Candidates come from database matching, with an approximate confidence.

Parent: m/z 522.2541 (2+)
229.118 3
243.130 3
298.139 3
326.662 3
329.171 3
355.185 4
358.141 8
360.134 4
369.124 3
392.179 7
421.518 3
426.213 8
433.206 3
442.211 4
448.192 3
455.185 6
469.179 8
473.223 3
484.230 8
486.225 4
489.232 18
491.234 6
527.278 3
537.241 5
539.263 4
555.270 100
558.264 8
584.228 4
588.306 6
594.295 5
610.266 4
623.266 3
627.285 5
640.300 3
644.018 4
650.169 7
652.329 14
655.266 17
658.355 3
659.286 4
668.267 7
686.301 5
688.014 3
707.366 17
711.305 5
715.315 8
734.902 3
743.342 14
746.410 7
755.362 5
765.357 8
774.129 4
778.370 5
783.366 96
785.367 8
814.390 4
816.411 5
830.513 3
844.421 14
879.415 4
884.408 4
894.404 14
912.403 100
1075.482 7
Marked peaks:
  243.13 y2-18
  298.14 EAP internal
  326.66 b6^2
  329.17 b3
  358.14 EPM internal
  392.18 y3
  426.21 b4
  448.19 b8-17^2
  455.19 PEPM internal
  489.23 y4
  527.28 a5
  537.24 b5-18
  555.27 b5
  584.23 PEPME internal
  652.33 b6
  715.32 y6
  755.36 a7
  765.36 b7-18
  783.37 b7
  884.41 a8
  894.40 b8-18
  912.40 b8
Peptide matches:
* KEAPEPMEL, high
Modified residues: none
Share of listed intensity explained: 64%
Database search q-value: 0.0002
From protein: Signal transducer and activator of transcription 1-alpha/beta (STAT1, P42224)
Protein positions: 685-693
Protein's organism: Homo sapiens
Residues the ladder does not order: K1-A3

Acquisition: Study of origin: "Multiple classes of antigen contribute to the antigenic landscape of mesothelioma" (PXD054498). Organism(s): Homo sapiens. Recorded for this sample: material: pleural effusion cells; clinical group: epithelioid malignant pleural mesothelioma; extract: HLA class I peptides (W6/32 immunoprecipitation). Take into account that no protease digestion was applied to these peptides. Instrument for these spectra: Bruker Daltonics timsTOF series.